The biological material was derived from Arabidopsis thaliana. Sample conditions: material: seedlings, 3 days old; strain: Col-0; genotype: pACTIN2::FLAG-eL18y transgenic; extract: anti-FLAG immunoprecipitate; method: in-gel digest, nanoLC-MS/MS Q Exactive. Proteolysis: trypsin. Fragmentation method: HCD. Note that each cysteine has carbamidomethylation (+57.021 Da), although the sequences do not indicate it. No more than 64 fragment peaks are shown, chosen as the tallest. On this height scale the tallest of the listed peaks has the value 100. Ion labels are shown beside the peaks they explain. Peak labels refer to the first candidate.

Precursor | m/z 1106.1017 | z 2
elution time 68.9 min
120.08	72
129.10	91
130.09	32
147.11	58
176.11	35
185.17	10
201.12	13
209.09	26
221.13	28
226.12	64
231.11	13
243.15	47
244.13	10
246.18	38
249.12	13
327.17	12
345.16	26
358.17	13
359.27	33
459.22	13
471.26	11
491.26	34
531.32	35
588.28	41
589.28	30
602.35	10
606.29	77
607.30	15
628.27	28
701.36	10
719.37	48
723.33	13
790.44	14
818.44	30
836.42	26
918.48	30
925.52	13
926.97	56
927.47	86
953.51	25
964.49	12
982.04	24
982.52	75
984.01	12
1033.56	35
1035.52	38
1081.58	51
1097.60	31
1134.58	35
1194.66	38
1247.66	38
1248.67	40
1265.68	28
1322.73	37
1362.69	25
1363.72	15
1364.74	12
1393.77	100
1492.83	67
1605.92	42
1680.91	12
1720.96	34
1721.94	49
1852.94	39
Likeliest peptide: unknown